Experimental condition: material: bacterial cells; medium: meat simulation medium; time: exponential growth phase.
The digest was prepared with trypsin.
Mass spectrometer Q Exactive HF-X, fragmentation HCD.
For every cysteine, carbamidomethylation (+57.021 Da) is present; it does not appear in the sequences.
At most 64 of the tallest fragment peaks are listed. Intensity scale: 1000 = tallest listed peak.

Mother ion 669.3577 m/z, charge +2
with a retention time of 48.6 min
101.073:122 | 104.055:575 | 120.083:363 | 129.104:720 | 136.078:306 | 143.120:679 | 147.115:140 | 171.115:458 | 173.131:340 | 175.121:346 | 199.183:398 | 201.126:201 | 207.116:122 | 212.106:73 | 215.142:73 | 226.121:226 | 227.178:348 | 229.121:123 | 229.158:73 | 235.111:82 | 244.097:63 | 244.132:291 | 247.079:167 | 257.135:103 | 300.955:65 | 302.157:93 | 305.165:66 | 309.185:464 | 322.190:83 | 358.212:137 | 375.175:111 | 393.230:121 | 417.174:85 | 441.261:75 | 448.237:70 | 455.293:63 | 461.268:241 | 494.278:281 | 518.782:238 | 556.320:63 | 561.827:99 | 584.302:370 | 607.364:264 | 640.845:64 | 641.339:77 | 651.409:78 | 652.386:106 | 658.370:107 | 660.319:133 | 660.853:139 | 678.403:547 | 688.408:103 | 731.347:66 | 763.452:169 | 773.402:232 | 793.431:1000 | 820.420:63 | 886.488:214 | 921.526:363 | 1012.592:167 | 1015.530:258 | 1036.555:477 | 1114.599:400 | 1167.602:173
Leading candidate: GLMDKDALTAFR
Estimated probability: 99%
Not ruled out: none
Monoisotopic mass: 1336.6809 Da
Intensity explained: 52%
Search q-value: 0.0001
Protein: Pyruvate:ferredoxin (Flavodoxin) oxidoreductase (nifJ, A0AAW9JV02)
Protein's organism: Carnobacterium maltaromaticum
Neutral mass: 1336.701 Da
What each peak is: y7 793.431 | a2 143.120 | immonium M 104.055 | y6 678.403 | y9 1036.555 | b2 171.115 | y10++ 584.302 | y8 921.526 | immonium F 120.083 | y1 175.121 | int. DK 244.132 | y4 494.278 | y5 607.364 | y8++ 461.268 | y9++ 518.782 | y10 1167.602 | int. MD 247.079 | y3 393.230 | int. MDK 375.175 | b3 302.157 | y2 322.190 | int. LT 215.142 | y2-NH3 305.165 | b7 731.347 | y11++ 640.845